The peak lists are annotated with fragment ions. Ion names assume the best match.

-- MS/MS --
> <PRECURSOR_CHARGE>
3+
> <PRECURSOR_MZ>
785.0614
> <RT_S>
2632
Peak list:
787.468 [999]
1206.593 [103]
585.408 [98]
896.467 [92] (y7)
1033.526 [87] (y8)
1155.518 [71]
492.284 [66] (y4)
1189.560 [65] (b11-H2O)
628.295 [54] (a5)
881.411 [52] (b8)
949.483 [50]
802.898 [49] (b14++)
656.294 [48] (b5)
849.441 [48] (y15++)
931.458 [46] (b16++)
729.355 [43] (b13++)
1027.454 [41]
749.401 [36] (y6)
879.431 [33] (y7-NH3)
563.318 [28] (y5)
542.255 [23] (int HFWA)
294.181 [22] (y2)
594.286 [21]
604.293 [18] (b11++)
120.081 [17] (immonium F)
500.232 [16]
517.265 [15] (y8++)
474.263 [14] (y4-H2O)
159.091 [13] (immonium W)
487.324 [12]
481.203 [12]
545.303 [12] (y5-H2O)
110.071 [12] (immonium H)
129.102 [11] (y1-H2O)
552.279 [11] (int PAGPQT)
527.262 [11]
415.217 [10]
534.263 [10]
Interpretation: AFWNHPAGPQTIHFWAPTFK
Reliability: 90%
Modified residues: none | Molecular formula: C116H153N29O25 | Precursor error: +1.3 ppm | Cleavages seen: 9 of 19 | Protein: Mitochondrial pyruvate carrier (PPAR00522_LOCUS7145, A0A7S0UT15) | Residues: 10-29 | Measured neutral mass: 2352.162 Da | Stretches of unproven order: A1-H5, P6-G8, P9-T11, P17-T18, F19-K20

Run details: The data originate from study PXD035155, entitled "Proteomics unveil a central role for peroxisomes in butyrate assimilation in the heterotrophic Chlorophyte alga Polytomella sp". The sample comes from Polytomella sp. SAG 198.80. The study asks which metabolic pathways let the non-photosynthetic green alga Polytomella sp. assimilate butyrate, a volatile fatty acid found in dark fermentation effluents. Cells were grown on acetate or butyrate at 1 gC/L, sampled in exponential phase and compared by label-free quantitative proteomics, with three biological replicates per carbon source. Recorded for this sample: strain: SAG 198.80; material: cells; medium: HBP medium with butyrate (1 gC/L); time: exponential growth phase. Digestion of the proteins employed trypsin. Instrument = Q Exactive HF.